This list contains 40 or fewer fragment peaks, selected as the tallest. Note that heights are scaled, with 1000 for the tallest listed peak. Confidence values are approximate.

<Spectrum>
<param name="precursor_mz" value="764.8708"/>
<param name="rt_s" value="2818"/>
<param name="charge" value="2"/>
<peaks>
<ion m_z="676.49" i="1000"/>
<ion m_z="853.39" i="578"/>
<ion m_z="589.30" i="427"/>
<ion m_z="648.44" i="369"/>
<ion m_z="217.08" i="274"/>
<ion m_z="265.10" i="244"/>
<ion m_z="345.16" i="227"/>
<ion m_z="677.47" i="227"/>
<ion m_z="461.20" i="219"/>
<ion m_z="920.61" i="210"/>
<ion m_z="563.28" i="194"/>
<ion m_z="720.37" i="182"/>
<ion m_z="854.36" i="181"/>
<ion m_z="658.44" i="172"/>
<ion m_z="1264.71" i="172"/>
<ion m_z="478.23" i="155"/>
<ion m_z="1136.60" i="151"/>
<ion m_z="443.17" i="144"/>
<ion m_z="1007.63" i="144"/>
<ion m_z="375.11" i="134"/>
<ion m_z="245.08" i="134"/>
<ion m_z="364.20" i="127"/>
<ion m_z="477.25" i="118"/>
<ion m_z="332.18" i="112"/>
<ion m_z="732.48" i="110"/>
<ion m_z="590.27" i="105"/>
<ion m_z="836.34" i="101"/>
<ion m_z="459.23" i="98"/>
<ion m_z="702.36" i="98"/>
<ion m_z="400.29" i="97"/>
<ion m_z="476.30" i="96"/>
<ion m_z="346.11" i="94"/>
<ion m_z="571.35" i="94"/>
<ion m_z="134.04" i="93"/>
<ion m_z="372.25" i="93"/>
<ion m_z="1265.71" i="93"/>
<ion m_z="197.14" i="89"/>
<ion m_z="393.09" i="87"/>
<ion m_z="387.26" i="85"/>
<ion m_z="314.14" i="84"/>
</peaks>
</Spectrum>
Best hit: KASIYIPFSEQMD
ID confidence: near certain, 99%
Mods: none | Elemental formula: C69H105N15O22S | Theoretical neutral mass: 1527.7279 Da | Bonds covered: 9 of 12 | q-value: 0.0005 | From protein: SLH domain-containing protein (Ccel_3398, B8I1Q1) | Location: 671-683 | Specificity: one end was not made by the enzyme
Fragment annotation: y1 +D = 134.04, y2 +M = 265.10, y3 +Q = 393.09, y7 = 853.39, b4 = 400.29, b5 +Y = 563.28, b6 +I = 676.49, b7^2+ +P = 387.26, b8 +F = 920.61, b9 +S = 1007.63, b10 +E = 1136.60, b11 +Q = 1264.71, y3-18 = 375.11, y7-17 = 836.34, b6-18 = 658.44, a4 = 372.25, a6 = 648.44, b6 iso1 = 677.47, y7 iso1 = 854.36, b11 iso1 = 1265.71

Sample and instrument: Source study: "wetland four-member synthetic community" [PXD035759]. Sample conditions: organism: Ruminiclostridium cellulolyticum + Desulfovibrio vulgaris + Methanospirillum hungatei + Methanosaeta concilii; strain: H10 + Hildenborough + JF-1 + GP6; material: cells (quad-culture cell pellet); medium: modified VM medium with 10 g/L cellulose. The protein sample was treated with trypsin for digestion. The instrument was LTQ Orbitrap Elite, and the fragmentation method was HCD. Expect fragment mass errors of up to 0.5 m/z.